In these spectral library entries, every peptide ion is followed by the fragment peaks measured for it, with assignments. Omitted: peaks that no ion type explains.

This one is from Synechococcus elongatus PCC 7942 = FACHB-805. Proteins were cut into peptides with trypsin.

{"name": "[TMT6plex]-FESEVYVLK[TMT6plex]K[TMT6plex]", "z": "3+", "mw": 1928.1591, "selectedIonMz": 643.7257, "Mz": [120.0812, 136.0758, 217.0822, 230.1703, 349.2438, 367.2709, 376.2756, 377.2390, 423.8127, 473.3475, 478.2871, 506.2819, 554.8777, 593.3127, 604.4116, 668.9347, 694.3624, 712.4506, 722.3563, 733.5331, 776.9734, 821.4239, 846.6175, 945.6866, 956.4930, 984.4881, 1083.5575, 1108.7504, 1196.6417], "intensity": [85, 205, 57, 999, 109, 62, 372, 175, 69, 69, 75, 202, 127, 148, 97, 52, 81, 154, 388, 154, 73, 289, 184, 117, 47, 178, 173, 119, 90], "ion": ["imm(F)", "imm(Y)", "internal-ES", "tag ion", "a1", "y2++", "y1", "b1", "y3++", "y4++", "a2", "b2", "y5++", "b3", "y6++", "y7++", "a4", "y8++", "b4", "y2", "y9++", "b5", "y3", "y4", "a6", "b6", "b7", "y5", "b8"]}
Estimated probability: 0.99

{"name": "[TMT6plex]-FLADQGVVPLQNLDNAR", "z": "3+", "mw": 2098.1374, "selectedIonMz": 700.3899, "Mz": [112.0874, 120.0812, 158.0927, 175.1192, 183.1494, 186.0879, 187.0715, 197.1288, 211.1444, 230.1705, 244.0932, 246.1564, 339.2029, 360.1992, 377.2389, 453.2473, 475.2263, 490.3232, 561.3602, 588.3085, 676.3870, 702.3528, 776.4513, 804.4457, 813.3853, 830.4114, 861.4669, 932.5403, 943.4962, 960.5354, 1040.5486, 1059.6064, 1139.6156], "intensity": [63, 148, 157, 507, 368, 51, 64, 50, 153, 583, 64, 112, 102, 309, 201, 52, 65, 249, 287, 52, 522, 179, 50, 208, 103, 172, 999, 164, 145, 281, 886, 56, 91], "ion": ["imm(R-NH3)", "imm(F)", "y1-NH3", "y1", "internal-PL-CO", "internal-QG", "internal-AD", "internal-VP", "internal-PL", "tag ion", "internal-DQ", "y2", "internal-PLQ", "y3", "b1", "internal-PLQN", "y4", "b2", "b3", "y5", "b4", "y6", "a5", "b5", "y7-NH3", "y7", "b6", "a7", "y8", "b7", "y9", "b8", "y10"]}
Estimated probability: 0.99

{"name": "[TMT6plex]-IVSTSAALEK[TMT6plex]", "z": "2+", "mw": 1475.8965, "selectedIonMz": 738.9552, "Mz": [230.1704, 315.2596, 343.2544, 376.2759, 414.3269, 442.3228, 487.3079, 505.3183, 529.3552, 602.4079, 612.3915, 618.4023, 630.4025, 689.4395, 699.4240, 717.4358, 729.9510, 760.4752, 770.4618, 788.4716, 847.5095, 859.5087, 948.5571, 972.5916, 1035.5897, 1101.6355, 1116.6429, 1134.6576], "intensity": [999, 284, 472, 297, 39, 235, 22, 156, 118, 19, 23, 131, 63, 143, 30, 90, 41, 122, 46, 127, 101, 152, 75, 63, 209, 67, 20, 278], "ion": ["tag ion", "a1", "b1", "y1", "a2", "b2", "y2-H2O", "y2", "b3", "a4", "b4-H2O", "y3", "b4", "y4", "b5-H2O", "b5", "precursor-H2O++", "y5", "b6-H2O", "b6", "y6", "b7", "y7", "b8", "y8", "b9", "y9-H2O", "y9"]}
Estimated probability: 0.99